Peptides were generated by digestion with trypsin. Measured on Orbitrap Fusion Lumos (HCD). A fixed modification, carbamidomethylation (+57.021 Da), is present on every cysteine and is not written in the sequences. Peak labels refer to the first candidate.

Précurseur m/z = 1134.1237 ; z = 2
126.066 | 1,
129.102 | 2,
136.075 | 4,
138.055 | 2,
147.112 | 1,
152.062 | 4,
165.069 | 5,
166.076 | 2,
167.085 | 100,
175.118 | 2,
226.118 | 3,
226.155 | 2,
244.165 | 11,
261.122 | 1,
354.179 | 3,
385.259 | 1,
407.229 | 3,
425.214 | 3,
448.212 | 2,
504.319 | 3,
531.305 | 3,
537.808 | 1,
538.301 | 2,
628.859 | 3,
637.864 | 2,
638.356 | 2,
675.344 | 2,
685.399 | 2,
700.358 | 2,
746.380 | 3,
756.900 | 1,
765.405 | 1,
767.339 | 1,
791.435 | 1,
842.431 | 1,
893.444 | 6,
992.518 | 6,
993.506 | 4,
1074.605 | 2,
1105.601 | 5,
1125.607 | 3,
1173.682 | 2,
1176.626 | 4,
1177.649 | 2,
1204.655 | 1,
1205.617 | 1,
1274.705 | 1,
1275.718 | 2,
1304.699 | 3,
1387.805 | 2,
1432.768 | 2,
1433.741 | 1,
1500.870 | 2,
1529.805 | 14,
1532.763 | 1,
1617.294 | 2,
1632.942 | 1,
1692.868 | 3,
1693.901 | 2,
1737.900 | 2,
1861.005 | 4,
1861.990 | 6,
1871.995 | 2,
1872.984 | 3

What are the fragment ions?
* 147.11 = y1
* 244.17 = y2
* 407.23 = y3
* 767.34 = y6
* 993.51 = y8
* 531.31 = b5
* 1074.61 = b10
* 537.81 = b10^2
* 1173.68 = b11
* 1274.71 = b12
* 637.86 = b12^2
* 1387.81 = b13
* 1500.87 = b14
* 1861.01 = b17
* 129.10 = y1-H2O
* 226.16 = y2-H2O
* 628.86 = b12-H2O^2
* 685.40 = b13-H2O^2
* 1125.61 = p-NH3^2
* 136.08 = imm Y
* 1275.72 = b12 iso1

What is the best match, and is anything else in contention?
* ARGFVPYIGIVTILMNDYPK - 90%

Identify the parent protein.
Signal peptidase complex catalytic subunit SEC11A (SEC11A, P67812), residues 142 to 161.